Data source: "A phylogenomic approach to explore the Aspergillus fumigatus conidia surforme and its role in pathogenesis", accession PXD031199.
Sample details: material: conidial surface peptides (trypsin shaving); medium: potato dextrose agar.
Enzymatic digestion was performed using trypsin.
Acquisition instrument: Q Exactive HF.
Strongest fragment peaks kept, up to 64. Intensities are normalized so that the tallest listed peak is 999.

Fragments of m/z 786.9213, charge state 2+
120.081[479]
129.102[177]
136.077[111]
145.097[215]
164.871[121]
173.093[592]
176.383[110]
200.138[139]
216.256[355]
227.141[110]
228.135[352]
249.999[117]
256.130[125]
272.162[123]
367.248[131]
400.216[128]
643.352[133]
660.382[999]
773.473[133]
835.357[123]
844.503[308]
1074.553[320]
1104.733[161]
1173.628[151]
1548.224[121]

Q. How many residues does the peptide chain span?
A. 14 amino acid residues.

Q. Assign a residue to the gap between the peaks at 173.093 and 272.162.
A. Here the gap is 99.069, a match for valine (V) with its residue mass of 99.068.

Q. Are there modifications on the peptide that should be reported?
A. Negative.

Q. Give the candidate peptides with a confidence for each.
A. TAVQVDDAIPIRQF
Reliability: 99%

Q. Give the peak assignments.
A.
ion	m/z
Imm-F	120.08
a2	145.10
b2	173.09
internal VQ-CO	200.14
internal VQ	228.14
b3	272.16
internal PIR	367.25
b4	400.22
y5-NH3	643.35
y5	660.38
y6	773.47
y7	844.50
y9	1074.55
y10	1173.63

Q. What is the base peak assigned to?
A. The peak at m/z 660.382 belongs to y5, i.e. the last 5 residues (PIRQF), charge 1+.